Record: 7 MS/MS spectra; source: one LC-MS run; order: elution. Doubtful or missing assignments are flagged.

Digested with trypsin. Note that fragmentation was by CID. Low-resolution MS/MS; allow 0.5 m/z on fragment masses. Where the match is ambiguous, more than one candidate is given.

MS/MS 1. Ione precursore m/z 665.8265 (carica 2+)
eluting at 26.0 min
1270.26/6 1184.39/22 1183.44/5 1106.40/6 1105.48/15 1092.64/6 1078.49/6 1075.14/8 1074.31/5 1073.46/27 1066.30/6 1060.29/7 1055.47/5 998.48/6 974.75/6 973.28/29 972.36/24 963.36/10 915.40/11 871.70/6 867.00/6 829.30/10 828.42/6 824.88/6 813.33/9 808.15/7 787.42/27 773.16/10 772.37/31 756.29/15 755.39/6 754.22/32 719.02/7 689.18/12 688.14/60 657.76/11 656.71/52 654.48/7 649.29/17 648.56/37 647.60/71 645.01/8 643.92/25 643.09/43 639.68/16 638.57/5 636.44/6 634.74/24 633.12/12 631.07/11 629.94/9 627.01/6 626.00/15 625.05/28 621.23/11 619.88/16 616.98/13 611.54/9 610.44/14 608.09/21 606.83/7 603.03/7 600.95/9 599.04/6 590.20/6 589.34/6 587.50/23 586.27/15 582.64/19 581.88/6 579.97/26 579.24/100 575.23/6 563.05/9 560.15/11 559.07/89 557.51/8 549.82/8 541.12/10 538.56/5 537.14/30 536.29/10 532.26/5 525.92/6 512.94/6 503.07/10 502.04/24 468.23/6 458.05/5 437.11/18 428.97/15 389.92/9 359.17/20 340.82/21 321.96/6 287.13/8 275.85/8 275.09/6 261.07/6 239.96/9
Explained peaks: [(275.85, "y2 +EK"), (502.04, "y4 +PE"), (559.07, "y5 +G"), (688.14, "y6 +Q(deam)"), (787.42, "y7 +V"), (915.40, "y8 +Q"), (972.36, "y9 +G"), (1073.46, "y10 +T"), (537.14, "y10++"), (359.17, "b4"), (643.09, "b7 +GQV"), (772.37, "b8 +Q(deam)"), (829.30, "b9 +G"), (1184.39, "b12 +PEE"), (541.12, "y5-H2O"), (239.96, "b3-H2O"), (754.22, "b8-H2O"), (656.71, "precursor-H2O++"), (503.07, "y4 isotope"), (560.15, "y5 isotope"), (689.18, "y6 isotope"), (1074.31, "y10 isotope")]
Suggested sequence: GTVTGQVQ(deam)GPEEK
ID confidence: 0.99
Could also be: none
Mods: deamidation on Q8; Explained intensity: 36%; Backbone bonds with an ion: 9 of 12; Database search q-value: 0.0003

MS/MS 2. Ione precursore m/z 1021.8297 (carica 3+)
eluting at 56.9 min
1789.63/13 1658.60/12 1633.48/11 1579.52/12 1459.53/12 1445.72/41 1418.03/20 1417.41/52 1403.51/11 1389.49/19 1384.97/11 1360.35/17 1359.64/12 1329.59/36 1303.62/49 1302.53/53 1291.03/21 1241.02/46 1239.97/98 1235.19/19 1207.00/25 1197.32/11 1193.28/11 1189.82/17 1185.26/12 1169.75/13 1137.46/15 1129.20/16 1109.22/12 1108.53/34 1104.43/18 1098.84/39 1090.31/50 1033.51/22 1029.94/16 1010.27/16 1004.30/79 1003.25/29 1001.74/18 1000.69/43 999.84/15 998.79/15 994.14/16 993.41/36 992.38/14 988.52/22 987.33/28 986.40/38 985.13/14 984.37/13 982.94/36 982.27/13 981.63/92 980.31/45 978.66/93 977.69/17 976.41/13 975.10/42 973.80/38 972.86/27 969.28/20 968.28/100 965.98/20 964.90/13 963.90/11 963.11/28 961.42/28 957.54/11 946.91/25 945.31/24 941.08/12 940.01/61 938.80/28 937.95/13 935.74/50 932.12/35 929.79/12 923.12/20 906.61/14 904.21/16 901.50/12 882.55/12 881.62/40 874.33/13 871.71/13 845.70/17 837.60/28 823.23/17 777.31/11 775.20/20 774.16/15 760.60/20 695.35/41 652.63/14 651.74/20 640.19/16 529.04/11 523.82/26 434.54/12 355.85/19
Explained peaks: [(1033.51, "y9"), (1104.43, "y10 +A"), (695.35, "y13++ +SPT"), (978.66, "y18++"), (1239.97, "y23++"), (1417.41, "y26++ +PEE"), (945.31, "y26+++"), (1108.53, "b10"), (774.16, "b14++"), (980.31, "b18++"), (1329.59, "b25++"), (1235.19, "b23-H2O++"), (651.74, "b12++ or y12++"), (881.62, "y16++ or b16++"), (929.79, "b17++ or y17++"), (1302.53, "b12 or y12")]
Suggested sequence: Q(deam)TPEEPPKEAPPEDQSPTAEEPTGIFLK
ID confidence: 0.90
Could also be: none
Mods: deamidation on Q1; Explained intensity: 24%; Backbone bonds with an ion: 8 of 27; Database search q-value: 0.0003

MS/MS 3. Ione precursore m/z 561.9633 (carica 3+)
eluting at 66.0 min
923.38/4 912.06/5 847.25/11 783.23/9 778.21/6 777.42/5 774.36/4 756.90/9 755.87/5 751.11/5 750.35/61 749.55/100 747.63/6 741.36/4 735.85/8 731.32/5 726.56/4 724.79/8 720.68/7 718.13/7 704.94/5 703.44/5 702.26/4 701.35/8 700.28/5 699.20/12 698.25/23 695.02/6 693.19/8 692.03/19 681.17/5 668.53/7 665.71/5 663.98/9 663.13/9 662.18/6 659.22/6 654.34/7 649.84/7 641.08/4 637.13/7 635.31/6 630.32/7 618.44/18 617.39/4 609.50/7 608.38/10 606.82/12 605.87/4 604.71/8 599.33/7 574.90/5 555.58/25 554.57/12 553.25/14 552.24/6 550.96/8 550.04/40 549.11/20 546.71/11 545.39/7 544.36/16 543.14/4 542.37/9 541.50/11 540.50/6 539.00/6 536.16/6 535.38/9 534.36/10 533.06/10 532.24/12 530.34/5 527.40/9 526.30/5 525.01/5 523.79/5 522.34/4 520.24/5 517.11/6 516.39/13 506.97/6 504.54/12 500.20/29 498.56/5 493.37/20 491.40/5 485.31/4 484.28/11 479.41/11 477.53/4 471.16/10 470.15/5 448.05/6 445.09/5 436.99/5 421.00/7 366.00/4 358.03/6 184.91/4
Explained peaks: [(471.16, "y4"), (698.25, "y6 +NL"), (618.44, "y11++"), (692.03, "y12++ +F"), (504.54, "y13+++ +Q"), (493.37, "b9++"), (550.04, "b10++ +N"), (606.82, "b11++ +L"), (484.28, "b9-H2O++"), (541.50, "b10-H2O++"), (699.20, "y6 isotope")]
Suggested sequence: GDQFSSHLINLLNPK as its M+1 isotope
ID confidence: 0.85
Could also be: something unlisted [0.15]
Mods: none; Explained intensity: 19%; Backbone bonds with an ion: 6 of 14

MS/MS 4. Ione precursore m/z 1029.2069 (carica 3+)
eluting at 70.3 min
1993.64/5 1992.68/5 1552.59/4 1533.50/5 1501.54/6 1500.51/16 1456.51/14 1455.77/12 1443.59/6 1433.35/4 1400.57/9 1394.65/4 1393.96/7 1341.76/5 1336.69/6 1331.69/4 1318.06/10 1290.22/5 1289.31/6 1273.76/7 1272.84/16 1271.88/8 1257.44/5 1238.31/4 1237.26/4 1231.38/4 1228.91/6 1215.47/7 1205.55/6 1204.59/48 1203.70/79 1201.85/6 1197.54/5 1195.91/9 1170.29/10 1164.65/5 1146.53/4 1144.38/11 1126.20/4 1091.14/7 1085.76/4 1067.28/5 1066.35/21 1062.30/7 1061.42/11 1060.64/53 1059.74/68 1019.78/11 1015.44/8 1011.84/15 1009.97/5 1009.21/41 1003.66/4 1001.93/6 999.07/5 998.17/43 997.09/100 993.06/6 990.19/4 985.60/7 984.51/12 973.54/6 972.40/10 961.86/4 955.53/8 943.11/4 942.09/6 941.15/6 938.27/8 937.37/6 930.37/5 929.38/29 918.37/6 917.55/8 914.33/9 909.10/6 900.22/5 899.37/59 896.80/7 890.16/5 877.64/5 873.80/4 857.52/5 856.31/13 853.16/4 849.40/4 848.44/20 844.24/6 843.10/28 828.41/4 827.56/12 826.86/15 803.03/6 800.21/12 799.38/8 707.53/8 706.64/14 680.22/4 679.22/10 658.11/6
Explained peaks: [(856.31, "y7"), (984.51, "y8 +K"), (1331.69, "y11 +PHL"), (1011.84, "y17++"), (1203.70, "y21++"), (848.44, "y22+++ +H"), (1336.69, "y23++ +E"), (929.38, "y24+++ +L"), (679.22, "b5"), (1341.76, "b23++"), (1455.77, "b25++ +LD"), (680.22, "b5 isotope"), (985.60, "y8 isotope")]
Suggested sequence: WILEHPESAYNLVNSPHLKPAWVLDR as its M+1 isotope
ID confidence: 0.60
Could also be: WILEHPESAYNLVN(deam)SPHLKPAWVLDR [0.05]; something unlisted [0.35]

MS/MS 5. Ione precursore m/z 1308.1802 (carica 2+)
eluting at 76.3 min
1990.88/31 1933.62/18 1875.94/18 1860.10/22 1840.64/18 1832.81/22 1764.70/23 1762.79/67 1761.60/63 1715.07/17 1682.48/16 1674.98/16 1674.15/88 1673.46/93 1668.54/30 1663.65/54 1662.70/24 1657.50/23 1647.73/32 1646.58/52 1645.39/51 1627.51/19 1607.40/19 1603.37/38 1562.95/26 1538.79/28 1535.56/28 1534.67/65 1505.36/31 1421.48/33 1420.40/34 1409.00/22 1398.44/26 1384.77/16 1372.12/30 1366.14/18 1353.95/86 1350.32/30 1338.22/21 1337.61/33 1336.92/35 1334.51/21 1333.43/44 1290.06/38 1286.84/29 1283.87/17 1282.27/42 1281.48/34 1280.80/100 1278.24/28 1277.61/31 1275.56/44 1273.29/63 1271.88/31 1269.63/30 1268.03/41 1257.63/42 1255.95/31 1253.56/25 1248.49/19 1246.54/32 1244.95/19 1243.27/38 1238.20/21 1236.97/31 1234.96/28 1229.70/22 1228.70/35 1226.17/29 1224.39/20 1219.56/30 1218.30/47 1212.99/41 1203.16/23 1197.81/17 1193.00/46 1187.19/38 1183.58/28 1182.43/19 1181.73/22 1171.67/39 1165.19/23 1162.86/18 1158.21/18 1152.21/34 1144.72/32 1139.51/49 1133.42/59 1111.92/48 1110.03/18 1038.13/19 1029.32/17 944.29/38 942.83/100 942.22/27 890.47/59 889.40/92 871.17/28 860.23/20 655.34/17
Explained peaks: [(889.40, "y7"), (1133.42, "y9 +ED"), (1246.54, "y10 +L"), (1333.43, "y11 +S"), (1420.40, "y12 +S"), (1534.67, "y13 +N"), (1663.65, "y14 +Q(deam)"), (1875.94, "y16 +IV"), (1990.88, "y17 +D"), (1144.72, "y20++ +LLA"), (890.47, "y7 isotope"), (1334.51, "y11 isotope"), (1421.48, "y12 isotope"), (1535.56, "y13 isotope")]
Suggested sequence: VVELLADIVQ(deam)NSSLEDSQIEKER
ID confidence: 0.65
Could also be: VVELLADIVQNSSLEDSQIEKER as its M+1 isotope [0.15]; VVELLADIVQN(deam)SSLEDSQIEKER [0.15]

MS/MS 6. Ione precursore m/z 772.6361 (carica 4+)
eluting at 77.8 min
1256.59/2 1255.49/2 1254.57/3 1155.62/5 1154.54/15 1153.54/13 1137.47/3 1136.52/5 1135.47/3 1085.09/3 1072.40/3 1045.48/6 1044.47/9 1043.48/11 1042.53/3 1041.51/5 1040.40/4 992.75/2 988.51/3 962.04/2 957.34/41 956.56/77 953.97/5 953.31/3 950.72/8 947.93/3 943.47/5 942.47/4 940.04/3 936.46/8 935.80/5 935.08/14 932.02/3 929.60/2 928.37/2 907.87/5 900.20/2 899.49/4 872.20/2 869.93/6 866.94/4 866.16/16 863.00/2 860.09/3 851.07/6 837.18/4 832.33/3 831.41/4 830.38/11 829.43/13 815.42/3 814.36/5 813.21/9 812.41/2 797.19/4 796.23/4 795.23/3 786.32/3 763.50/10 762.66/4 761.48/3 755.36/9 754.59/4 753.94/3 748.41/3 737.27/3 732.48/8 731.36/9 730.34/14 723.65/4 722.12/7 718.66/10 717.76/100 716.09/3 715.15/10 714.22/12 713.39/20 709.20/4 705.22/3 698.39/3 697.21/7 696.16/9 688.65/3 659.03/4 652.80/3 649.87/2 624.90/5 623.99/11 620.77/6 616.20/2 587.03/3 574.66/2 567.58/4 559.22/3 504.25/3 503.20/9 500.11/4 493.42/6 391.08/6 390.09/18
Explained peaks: [(713.39, "y7-H2O"), (1154.54, "b11-H2O"), (714.22, "y7-H2O isotope")]
Suggested sequence: M(ox)DSLLIAGQINTYC(cam)QNIKEFTAQNLGK as its M+1 isotope
ID confidence: 0.20
Could also be: M(ox)DSLLIAGQINTYC(cam)QN(deam)IKEFTAQNLGK [0.10]; something unlisted [0.70]

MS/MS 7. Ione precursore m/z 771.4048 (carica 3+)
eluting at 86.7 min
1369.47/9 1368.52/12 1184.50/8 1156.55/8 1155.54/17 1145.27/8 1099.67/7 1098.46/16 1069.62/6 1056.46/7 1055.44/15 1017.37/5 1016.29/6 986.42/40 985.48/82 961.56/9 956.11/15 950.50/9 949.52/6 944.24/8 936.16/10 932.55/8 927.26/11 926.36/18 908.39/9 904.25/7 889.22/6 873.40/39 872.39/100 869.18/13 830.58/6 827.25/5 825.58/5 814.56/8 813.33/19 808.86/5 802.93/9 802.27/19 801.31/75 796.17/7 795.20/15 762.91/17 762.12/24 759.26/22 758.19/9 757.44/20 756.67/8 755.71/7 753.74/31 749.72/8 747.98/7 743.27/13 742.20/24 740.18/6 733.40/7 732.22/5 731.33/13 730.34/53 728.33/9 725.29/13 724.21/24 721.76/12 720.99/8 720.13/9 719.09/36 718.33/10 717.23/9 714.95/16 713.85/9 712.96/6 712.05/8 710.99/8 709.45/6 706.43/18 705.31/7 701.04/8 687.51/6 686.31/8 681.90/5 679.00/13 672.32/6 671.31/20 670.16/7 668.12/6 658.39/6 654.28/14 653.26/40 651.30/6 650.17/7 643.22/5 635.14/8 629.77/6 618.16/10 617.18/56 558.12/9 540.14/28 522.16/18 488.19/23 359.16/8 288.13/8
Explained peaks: [(749.72, "y13++"), (558.12, "b7"), (671.31, "b8 +L"), (742.20, "b9 +A"), (813.33, "b10 +A"), (926.36, "b11 +I"), (1055.44, "b12 +E"), (1184.50, "b13 +E"), (1368.52, "b15 +AI"), (985.48, "b20++"), (540.14, "b7-H2O"), (653.26, "b8-H2O"), (724.21, "b9-H2O"), (908.39, "b11-H2O"), (753.74, "b16-H2O++"), (654.28, "b8-H2O isotope"), (672.32, "b8 isotope"), (725.29, "b9-H2O isotope"), (743.27, "b9 isotope"), (927.26, "b11 isotope"), (1369.47, "b15 isotope")]
Suggested sequence: GEGGSGLLAAIEEAIRISEDPAR as its M+1 isotope
ID confidence: 0.98
Could also be: none
Mods: none; Explained intensity: 28%; Backbone bonds with an ion: 9 of 22; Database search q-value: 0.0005